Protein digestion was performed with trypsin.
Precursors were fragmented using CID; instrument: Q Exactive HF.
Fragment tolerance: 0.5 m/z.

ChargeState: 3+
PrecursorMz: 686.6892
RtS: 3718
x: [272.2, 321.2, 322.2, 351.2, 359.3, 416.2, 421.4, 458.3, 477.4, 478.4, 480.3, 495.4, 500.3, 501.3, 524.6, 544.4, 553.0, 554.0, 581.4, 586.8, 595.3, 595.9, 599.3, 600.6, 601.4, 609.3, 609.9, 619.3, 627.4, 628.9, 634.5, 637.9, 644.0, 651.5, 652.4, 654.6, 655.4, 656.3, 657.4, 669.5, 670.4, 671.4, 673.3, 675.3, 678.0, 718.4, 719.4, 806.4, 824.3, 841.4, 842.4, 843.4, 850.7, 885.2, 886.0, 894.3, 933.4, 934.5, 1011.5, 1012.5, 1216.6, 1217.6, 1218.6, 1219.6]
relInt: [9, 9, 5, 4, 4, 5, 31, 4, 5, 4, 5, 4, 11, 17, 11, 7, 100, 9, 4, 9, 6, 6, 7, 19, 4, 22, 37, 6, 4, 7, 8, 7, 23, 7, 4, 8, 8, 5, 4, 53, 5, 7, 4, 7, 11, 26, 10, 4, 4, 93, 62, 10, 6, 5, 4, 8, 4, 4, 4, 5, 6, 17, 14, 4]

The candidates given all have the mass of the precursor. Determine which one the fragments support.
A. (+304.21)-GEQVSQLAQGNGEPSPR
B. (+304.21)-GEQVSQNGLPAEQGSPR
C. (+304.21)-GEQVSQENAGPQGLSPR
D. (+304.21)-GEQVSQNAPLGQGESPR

The answer is B, (+304.21)-GEQVSQNGLPAEQGSPR. Matching b and y ions: 9 for A, 15 for B, 8 for C and 10 for D.

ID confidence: 0.99
Marked peaks:
y2+ 272.2
y3+ 359.3
y4+ 416.2
y8++ 421.4
b7++ 524.6
b8++ 553.0
b9-H2O++ 600.6
b9++ 609.3
b3+ 619.3
y12++ 627.4
y6+ 673.3
b4+ 718.4
b4+ iso1 719.4
y8+ 841.4
y8+ iso1 842.4
b15++ 894.3
b6+ 933.4
y10+ 1011.5
b9+ 1217.6
b9+ iso1 1218.6